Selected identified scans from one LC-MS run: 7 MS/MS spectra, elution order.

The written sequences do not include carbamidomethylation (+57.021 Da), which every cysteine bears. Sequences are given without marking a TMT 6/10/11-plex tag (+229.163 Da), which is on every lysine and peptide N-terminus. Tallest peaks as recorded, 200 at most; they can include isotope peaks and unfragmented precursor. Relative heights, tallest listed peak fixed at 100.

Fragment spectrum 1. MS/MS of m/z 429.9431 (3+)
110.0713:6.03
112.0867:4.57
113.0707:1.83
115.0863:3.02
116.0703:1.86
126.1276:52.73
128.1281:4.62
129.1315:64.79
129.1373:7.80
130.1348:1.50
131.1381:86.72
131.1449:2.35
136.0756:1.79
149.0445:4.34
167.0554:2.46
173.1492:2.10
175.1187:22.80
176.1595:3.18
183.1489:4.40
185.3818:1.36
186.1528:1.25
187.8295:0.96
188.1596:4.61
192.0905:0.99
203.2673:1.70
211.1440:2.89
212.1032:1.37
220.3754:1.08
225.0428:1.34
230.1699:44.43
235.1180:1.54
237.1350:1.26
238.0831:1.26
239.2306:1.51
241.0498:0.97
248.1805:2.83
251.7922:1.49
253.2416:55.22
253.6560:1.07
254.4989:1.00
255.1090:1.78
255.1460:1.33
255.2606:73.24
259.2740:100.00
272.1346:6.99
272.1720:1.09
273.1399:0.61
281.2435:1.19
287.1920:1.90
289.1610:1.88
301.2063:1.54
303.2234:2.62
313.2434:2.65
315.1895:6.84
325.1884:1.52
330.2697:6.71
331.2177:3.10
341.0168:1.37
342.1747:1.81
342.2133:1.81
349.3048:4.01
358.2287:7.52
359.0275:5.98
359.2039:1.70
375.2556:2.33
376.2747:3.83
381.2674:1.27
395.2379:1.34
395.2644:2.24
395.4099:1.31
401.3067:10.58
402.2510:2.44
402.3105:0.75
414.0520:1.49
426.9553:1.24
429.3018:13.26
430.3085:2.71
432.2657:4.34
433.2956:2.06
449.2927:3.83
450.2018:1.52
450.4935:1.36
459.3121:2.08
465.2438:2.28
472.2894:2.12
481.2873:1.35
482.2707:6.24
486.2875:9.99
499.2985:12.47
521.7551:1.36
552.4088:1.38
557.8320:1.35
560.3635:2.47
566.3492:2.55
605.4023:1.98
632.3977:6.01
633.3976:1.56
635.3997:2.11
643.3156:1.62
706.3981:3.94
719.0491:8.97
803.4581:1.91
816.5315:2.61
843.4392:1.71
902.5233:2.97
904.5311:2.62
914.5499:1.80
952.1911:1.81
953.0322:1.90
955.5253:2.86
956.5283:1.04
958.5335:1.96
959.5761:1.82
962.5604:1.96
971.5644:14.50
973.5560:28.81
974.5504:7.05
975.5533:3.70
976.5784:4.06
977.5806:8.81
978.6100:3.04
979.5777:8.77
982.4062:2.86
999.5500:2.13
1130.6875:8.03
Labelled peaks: y1 = 175.1187 | y2 = 289.1610 | y4 = 499.2985 | b1 = 331.2177 | b2 = 432.2657 | b3++ = 395.2644 | y2-NH3 = 272.1346 | y4-H2O = 481.2873 | y4-NH3 = 482.2707 | a1 = 303.2234 | imm(R-NH3) = 112.0867 | cleaved tag = 230.1699 | tag reporter = 126.1276 | tag reporter = 128.1281 | tag reporter = 129.1315 | tag reporter = 129.1373 | tag reporter = 130.1348 | tag reporter = 131.1381 | tag reporter = 131.1449 | y2-NH3 13C = 273.1399
Hits: {"TTKPLNR": "90%"}
Molecular formula: C51[13C]8H104N14[15N]2O15 | Monoisotopic mass: 1286.8076 Da | Explained intensity: 37% | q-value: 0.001 | Observed mass: 1286.807 Da | Residues the ladder does not order: P4-L5

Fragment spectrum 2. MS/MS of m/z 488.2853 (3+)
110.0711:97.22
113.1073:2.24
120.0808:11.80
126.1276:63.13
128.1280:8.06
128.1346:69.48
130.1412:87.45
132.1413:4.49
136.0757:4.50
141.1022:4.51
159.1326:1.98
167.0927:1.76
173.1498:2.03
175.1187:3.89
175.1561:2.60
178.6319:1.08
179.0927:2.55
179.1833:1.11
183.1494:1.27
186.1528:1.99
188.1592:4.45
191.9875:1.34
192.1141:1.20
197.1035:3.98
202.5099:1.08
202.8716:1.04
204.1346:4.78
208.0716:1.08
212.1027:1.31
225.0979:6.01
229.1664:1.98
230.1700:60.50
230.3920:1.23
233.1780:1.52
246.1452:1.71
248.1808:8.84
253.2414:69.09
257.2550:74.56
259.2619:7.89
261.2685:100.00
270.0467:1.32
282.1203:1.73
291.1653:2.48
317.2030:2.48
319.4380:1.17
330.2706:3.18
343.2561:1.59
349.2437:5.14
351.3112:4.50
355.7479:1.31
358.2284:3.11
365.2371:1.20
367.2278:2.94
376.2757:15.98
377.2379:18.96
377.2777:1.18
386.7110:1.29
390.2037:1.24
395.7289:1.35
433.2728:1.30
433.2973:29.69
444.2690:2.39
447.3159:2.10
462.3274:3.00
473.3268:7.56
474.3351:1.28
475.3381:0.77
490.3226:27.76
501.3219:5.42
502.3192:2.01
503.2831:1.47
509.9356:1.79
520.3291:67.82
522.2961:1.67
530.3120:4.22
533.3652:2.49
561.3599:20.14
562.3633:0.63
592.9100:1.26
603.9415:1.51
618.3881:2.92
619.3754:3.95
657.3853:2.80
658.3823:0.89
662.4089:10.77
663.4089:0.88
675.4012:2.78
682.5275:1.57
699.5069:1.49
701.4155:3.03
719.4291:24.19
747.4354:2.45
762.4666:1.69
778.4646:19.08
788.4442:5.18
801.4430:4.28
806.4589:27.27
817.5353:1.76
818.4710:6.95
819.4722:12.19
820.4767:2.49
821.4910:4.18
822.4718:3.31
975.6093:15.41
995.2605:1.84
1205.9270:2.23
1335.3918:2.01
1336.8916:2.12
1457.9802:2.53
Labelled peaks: y1 = 376.2757 | y2 = 433.2973 | y3 = 520.3291 | y4 = 657.3853 | y6 = 801.4430 | b1 = 377.2379 | b2 = 490.3226 | b3 = 561.3599 | b4 = 662.4089 | b5 = 719.4291 | b6 = 806.4589 | y3-H2O = 502.3192 | b5-H2O = 701.4155 | b6-H2O = 788.4442 | a1 = 349.2437 | a2 = 462.3274 | a3 = 533.3652 | a6 = 778.4646 | int(SH-CO) = 197.1035 | int(SH) = 225.0979 | int(GSH) = 282.1203 | imm(H) = 110.0711 | imm(F) = 120.0808 | cleaved tag = 230.1700 | tag reporter = 126.1276 | tag reporter = 128.1280 | tag reporter = 128.1346 | tag reporter = 130.1412 | y1 13C = 377.2777 | b3 13C = 562.3633 | b4 13C = 663.4089
Hits: {"FLATGSHSGK": "99%"}
Molecular formula: C60[13C]8H109N15[15N]2O18 | Monoisotopic mass: 1461.8346 Da | Explained intensity: 61% | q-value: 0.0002 | Observed mass: 1461.834 Da | Residues the ladder does not order: none

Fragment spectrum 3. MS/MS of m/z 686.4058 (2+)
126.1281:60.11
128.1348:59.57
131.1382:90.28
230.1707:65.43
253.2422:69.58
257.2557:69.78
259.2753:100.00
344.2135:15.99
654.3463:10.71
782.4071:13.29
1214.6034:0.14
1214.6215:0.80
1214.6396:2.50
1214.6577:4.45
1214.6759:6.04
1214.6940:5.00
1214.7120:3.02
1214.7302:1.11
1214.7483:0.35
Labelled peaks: b1 = 344.2135 | b3 = 654.3463 | b4 = 782.4071 | cleaved tag = 230.1707 | tag reporter = 126.1281 | tag reporter = 128.1348 | tag reporter = 131.1382
Hits: {"NFYQLTK": "90%"}
Molecular formula: C59[13C]8H104N12[15N]2O16 | Monoisotopic mass: 1370.7964 Da | Explained intensity: 55% | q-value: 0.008 | Observed mass: 1370.797 Da | Residues the ladder does not order: F2-Y3, L5-K7

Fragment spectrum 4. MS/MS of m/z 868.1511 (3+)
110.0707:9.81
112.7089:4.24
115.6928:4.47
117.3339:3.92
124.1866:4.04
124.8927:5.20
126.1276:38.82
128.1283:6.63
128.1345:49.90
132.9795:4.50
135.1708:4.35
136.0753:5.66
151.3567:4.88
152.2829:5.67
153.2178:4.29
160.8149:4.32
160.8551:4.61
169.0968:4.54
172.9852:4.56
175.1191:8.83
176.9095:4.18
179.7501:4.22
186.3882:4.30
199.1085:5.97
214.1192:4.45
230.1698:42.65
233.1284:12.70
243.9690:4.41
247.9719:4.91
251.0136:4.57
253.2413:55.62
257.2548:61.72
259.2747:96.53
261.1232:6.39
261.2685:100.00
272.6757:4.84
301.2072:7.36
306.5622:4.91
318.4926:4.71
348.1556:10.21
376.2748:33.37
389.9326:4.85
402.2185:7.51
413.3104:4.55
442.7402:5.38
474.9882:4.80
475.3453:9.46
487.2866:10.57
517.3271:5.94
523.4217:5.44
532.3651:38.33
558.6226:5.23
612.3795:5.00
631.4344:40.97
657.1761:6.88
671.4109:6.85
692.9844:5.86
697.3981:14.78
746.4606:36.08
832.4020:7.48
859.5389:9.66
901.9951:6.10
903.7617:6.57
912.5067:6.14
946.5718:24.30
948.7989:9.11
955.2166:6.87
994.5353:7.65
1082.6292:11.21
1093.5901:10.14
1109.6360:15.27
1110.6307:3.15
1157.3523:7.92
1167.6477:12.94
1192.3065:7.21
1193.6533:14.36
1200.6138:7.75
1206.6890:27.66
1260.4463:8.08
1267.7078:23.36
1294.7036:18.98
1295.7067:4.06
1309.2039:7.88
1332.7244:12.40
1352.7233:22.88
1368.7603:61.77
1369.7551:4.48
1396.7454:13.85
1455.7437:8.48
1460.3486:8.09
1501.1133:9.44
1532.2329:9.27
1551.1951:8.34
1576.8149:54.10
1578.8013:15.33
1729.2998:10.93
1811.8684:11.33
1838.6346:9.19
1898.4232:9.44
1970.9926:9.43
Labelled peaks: y1 = 376.2748 | y2 = 475.3453 | y3 = 532.3651 | y4 = 631.4344 | y5 = 746.4606 | y6 = 859.5389 | y7 = 946.5718 | y8 = 1109.6360 | y9 = 1206.6890 | b1 = 301.2072 | b2 = 487.2866 | b9 = 1167.6477 | b11 = 1396.7454 | b4-NH3 = 697.3981 | b7-NH3 = 994.5353 | b8-NH3 = 1093.5901 | a11 = 1368.7603 | int(PYS) = 348.1556 | imm(Y) = 136.0753 | cleaved tag = 230.1698 | tag reporter = 126.1276 | tag reporter = 128.1283 | tag reporter = 128.1345 | y8 13C = 1110.6307 | a11 13C = 1369.7551
Hits: {"AWARPEAVGQTPYSLDVGVK": "99%"}
Molecular formula: C113[13C]8H190N28[15N]2O33 | Monoisotopic mass: 2601.4321 Da | Explained intensity: 38% | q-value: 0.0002 | Observed mass: 2601.431 Da | Residues the ladder does not order: A3-G9, Q10-T11

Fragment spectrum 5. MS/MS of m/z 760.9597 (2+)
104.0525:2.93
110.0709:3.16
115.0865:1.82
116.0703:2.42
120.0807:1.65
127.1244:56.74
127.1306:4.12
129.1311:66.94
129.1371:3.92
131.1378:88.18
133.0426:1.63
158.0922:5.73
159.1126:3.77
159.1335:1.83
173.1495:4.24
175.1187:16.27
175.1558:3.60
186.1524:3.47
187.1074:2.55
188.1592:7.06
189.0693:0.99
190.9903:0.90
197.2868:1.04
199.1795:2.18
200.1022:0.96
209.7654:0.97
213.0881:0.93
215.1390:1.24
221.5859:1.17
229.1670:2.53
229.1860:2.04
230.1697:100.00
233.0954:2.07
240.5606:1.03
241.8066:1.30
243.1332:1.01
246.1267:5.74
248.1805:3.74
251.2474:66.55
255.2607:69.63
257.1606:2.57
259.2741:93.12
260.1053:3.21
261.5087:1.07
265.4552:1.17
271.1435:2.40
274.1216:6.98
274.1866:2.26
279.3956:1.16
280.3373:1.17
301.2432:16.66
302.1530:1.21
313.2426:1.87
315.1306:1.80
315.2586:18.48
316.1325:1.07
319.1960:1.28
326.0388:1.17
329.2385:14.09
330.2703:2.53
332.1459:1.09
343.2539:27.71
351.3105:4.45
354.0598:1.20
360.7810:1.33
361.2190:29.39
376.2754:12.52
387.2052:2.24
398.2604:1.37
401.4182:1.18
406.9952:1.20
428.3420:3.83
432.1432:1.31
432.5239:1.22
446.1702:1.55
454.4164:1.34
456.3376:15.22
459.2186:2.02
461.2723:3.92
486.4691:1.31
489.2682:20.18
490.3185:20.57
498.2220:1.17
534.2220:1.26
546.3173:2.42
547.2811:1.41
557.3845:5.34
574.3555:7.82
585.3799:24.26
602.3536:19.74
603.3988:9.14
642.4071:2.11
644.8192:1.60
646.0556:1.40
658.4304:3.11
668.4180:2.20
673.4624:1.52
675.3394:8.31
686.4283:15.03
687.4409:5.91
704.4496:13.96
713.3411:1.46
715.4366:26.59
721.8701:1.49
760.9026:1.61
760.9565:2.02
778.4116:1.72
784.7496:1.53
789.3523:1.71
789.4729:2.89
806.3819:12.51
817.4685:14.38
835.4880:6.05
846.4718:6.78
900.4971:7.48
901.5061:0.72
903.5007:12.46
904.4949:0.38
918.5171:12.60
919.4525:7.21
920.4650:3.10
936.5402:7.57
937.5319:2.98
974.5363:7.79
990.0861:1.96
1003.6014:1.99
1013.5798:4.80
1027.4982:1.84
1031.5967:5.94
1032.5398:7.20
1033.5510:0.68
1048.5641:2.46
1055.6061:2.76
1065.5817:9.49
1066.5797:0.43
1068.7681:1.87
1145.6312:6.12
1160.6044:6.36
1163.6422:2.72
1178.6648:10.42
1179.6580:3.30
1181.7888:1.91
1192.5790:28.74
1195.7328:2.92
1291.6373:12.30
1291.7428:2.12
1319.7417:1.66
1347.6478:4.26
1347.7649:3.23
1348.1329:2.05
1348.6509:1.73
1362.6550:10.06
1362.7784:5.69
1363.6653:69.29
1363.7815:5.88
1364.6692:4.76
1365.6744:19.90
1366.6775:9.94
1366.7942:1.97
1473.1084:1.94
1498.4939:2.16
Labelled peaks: y1 = 376.2754 | y2 = 490.3185 | y3 = 603.3988 | y4 = 704.4496 | y5 = 835.4880 | y6 = 936.5402 | y7 = 1065.5817 | y8 = 1178.6648 | b1 = 343.2539 | b2 = 456.3376 | b3 = 585.3799 | b4 = 686.4283 | b5 = 817.4685 | b6 = 918.5171 | b7 = 1031.5967 | b4-H2O = 668.4180 | b6-H2O = 900.4971 | b7-H2O = 1013.5798 | a1 = 315.2586 | a2 = 428.3420 | a3 = 557.3845 | a4 = 658.4304 | a5 = 789.4729 | a7 = 1003.6014 | p++ = 760.9565 | imm(M) = 104.0525 | cleaved tag = 230.1697 | tag reporter = 127.1244 | tag reporter = 127.1306 | tag reporter = 129.1311 | tag reporter = 129.1371 | tag reporter = 131.1378 | b6-H2O 13C = 901.5061 | y7 13C = 1066.5797 | y8 13C = 1179.6580
Hits: {"LLETMTINK": "99%"}
Molecular formula: C62[13C]8H123N13[15N]2O19S | Monoisotopic mass: 1519.9049 Da | Explained intensity: 41% | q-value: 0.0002 | Observed mass: 1519.905 Da | Residues the ladder does not order: none
Likely interfering peptide: VCLIMGAADSVR (2+), giving y1 = 175.1187 | y2 = 274.1866 | y3 = 361.2190 | b2 = 489.2682 | y5 = 547.2811 | b3 = 602.3536 | y7 = 675.3394 | b4 = 715.4366 | y8 = 806.3819 | b5 = 846.4718 | b6 = 903.5007 | b7 = 974.5363 | b9 = 1160.6044 | y11 = 1192.5790

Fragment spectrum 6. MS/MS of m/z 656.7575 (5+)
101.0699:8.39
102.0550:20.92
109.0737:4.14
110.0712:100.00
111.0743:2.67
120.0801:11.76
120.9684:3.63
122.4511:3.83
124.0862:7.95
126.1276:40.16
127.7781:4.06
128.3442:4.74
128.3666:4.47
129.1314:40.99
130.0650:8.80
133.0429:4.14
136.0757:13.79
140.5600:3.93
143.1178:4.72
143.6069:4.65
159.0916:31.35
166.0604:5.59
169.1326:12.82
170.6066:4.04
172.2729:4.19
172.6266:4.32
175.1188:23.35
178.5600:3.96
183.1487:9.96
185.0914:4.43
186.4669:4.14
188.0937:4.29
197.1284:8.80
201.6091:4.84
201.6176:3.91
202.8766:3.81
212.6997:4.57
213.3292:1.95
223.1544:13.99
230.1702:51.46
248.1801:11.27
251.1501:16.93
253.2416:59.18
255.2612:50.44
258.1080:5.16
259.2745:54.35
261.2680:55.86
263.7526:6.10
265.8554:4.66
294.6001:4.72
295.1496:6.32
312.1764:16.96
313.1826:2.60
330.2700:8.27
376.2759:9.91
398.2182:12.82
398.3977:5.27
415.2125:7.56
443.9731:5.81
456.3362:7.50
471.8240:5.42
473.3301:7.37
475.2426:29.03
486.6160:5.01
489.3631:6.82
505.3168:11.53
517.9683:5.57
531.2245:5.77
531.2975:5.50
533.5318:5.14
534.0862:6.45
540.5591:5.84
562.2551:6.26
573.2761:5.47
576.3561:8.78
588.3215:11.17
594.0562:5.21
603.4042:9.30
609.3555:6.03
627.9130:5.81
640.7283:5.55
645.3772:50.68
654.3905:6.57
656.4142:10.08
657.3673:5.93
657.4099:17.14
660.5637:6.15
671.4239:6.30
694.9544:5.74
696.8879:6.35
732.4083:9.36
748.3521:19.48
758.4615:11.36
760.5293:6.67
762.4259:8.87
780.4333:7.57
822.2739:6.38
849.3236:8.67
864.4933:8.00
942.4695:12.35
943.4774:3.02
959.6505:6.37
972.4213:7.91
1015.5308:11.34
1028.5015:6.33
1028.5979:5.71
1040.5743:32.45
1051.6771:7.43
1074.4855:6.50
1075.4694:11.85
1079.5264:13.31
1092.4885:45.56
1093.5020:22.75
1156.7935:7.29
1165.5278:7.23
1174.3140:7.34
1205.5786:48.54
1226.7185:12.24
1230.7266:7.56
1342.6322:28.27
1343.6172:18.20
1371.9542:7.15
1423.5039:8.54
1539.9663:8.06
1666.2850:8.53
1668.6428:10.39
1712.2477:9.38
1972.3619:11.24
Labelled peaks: y1 = 175.1188 | y2 = 312.1764 | y3 = 475.2426 | y4 = 588.3215 | y5 = 748.3521 | y8 = 1092.4885 | y9 = 1205.5786 | y10 = 1342.6322 | b2 = 456.3362 | b4++ = 471.8240 | b7++ = 627.9130 | b11++ = 864.4933 | y2-NH3 = 295.1496 | y8-H2O = 1074.4855 | y8-NH3 = 1075.4694 | int(QECL) = 531.2245 | int(LEKA) = 671.4239 | imm(Q) = 101.0699 | imm(E) = 102.0550 | imm(H) = 110.0712 | imm(C(cam)) = 133.0429 | imm(Y) = 136.0757 | cleaved tag = 230.1702 | tag reporter = 126.1276 | tag reporter = 129.1314 | imm(H) 13C = 111.0743 | y2 13C = 313.1826
Hits: {"ILEKALQETENPLHISQECLYHR": "99%"}
Molecular formula: C139[13C]8H237N37[15N]2O43S | Monoisotopic mass: 3278.7487 Da | Explained intensity: 35% | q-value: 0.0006 | Observed mass: 3278.751 Da | Residues the ladder does not order: I1-L2, E3-K4, A5-Q7, E8-N11, P12-L13, S16-E18

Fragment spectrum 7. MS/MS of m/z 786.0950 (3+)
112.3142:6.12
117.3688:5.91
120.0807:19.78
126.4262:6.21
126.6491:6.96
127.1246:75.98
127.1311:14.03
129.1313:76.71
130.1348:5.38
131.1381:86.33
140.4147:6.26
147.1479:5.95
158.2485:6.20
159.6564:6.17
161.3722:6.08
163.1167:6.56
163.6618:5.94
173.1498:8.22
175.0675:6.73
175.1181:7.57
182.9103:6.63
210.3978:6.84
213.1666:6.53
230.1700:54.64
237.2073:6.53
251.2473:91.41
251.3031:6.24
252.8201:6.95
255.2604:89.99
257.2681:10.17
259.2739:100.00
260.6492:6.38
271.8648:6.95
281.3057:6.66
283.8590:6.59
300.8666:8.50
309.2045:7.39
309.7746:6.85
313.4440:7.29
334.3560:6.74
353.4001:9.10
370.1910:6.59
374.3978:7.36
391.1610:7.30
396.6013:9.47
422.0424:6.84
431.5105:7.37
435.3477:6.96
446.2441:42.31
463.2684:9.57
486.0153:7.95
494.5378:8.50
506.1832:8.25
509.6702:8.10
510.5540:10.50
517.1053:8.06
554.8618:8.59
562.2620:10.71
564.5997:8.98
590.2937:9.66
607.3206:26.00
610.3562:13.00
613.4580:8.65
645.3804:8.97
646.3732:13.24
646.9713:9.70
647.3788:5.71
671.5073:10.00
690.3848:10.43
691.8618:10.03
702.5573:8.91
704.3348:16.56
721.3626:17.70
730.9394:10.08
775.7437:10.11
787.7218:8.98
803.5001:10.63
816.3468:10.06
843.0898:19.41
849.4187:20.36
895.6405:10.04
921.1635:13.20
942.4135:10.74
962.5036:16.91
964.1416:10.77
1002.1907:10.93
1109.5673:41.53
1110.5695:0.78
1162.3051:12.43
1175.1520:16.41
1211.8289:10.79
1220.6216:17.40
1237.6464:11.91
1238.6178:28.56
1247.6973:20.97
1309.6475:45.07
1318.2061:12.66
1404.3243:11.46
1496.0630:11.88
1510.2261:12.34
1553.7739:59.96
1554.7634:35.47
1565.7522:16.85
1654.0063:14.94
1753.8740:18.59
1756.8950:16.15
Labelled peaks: y1 = 175.1181 | y5 = 607.3206 | y6 = 721.3626 | y7 = 849.4187 | y8 = 962.5036 | y9 = 1109.5673 | y10 = 1238.6178 | y11 = 1309.6475 | y13 = 1553.7739 | b2 = 446.2441 | b3 = 803.5001 | b7 = 1247.6973 | y5-NH3 = 590.2937 | y6-NH3 = 704.3348 | imm(F) = 120.0807 | cleaved tag = 230.1700 | tag reporter = 127.1246 | tag reporter = 127.1311 | tag reporter = 129.1313 | tag reporter = 130.1348 | tag reporter = 131.1381 | y9 13C = 1110.5695
Hits: {"TDKPFAEFLQNPTFSR": "99%"}
Molecular formula: C103[13C]8H168N24[15N]2O30 | Monoisotopic mass: 2355.2629 Da | Explained intensity: 40% | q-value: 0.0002 | Observed mass: 2355.263 Da | Residues the ladder does not order: T1-D2, P4-F5, P12-S15

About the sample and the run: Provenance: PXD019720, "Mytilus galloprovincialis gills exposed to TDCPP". The sample was taken from Mytilus galloprovincialis. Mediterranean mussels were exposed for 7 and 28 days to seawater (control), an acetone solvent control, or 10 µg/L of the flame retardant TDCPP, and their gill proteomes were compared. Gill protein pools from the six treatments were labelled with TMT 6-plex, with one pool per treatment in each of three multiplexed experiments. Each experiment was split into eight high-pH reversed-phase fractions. Experimental condition: run type: fraction series; material: gills; mixed conditions: control, solvent control (acetone) and TDCPP 10 µg/L at 7 and 28 days; extract: high pH reversed-phase peptide fraction; fraction: fraction 7. Proteins were subjected to digestion with trypsin. Run on LTQ Orbitrap Elite.